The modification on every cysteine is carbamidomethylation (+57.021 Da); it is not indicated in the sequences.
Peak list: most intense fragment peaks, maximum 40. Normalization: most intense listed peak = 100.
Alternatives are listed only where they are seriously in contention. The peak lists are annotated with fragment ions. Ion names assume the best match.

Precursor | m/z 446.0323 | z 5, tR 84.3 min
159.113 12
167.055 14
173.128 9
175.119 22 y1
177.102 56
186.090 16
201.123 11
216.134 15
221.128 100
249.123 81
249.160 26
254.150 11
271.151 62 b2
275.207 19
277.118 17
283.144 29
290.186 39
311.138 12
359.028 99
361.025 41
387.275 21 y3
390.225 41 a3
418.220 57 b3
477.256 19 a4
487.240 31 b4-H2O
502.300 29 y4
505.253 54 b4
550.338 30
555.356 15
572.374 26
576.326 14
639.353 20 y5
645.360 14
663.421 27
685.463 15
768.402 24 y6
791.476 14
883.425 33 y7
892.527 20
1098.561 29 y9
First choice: RNFSVTFYLSKDEHDVLR
Confidence in the match: secure
Calculated monoisotopic mass: 2225.1229 Da; Precursor error: +1.0 ppm; Matched intensity: 36%; Residues whose order the peaks leave open: R1-N2, V5-L9, S10-K11, V16-L17

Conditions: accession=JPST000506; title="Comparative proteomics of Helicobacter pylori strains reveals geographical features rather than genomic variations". Experimental condition: organism: Helicobacter pylori. For digestion, trypsin was used.